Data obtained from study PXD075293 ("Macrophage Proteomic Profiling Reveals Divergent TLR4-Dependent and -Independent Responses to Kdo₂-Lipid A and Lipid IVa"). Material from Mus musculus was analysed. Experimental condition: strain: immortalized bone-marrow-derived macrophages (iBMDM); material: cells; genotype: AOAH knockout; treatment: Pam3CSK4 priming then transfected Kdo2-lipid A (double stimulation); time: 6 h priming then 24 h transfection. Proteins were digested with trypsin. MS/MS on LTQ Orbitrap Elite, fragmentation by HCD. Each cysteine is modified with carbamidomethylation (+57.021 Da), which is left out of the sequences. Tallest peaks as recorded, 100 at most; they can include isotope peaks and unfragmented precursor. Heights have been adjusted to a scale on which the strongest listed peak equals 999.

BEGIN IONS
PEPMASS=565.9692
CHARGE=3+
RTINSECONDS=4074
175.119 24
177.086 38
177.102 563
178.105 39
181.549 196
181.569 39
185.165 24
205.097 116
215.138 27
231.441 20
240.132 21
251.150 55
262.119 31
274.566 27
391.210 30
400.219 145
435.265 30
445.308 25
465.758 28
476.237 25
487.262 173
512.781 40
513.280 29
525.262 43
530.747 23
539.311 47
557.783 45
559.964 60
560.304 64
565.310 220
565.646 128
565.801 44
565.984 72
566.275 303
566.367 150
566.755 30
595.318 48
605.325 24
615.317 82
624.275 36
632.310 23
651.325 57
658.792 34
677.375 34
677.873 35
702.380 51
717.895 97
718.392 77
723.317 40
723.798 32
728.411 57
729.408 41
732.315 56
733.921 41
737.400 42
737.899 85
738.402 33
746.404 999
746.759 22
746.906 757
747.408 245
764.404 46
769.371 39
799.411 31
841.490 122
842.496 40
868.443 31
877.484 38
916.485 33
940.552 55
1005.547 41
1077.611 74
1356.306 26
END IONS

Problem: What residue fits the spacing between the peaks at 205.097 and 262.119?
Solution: For a gap of 57.022, the match is glycine (G), with residue mass 57.021.

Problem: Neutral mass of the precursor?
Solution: The m/z less the proton mass (1.00728), all multiplied by 3, is 1694.886 Da.

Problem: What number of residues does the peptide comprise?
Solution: 16 residues.

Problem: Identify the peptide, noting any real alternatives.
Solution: GFGGSNVHVILQPNTR
ID confidence: 99%
Alternatives: none in contention

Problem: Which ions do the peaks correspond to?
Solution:
y1	175.119
a2	177.102
a2 isotope	178.105
b2	205.097
b3	262.119
b10-NH3^2+	476.237
y4	487.262
y9^2+	539.311
precursor-H2O^3+	559.964
b12^2+	605.325
y5	615.317
y13^2+	717.895
y13^2+ isotope	718.392
y6	728.411
y6 isotope	729.408
y14-H2O^2+	737.400
y14-NH3^2+	737.899
y14-NH3^2+ isotope	738.402
y14^2+	746.404
y14^2+ isotope	746.906
y14^2+ 2nd isotope	747.408
y7	841.490
y7 isotope	842.496
y8	940.552
y9	1077.611

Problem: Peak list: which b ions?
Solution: b2, b3 and b12.

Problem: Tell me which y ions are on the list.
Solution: y1, y4, y5, y6, y7, y8, y9, y13 and y14.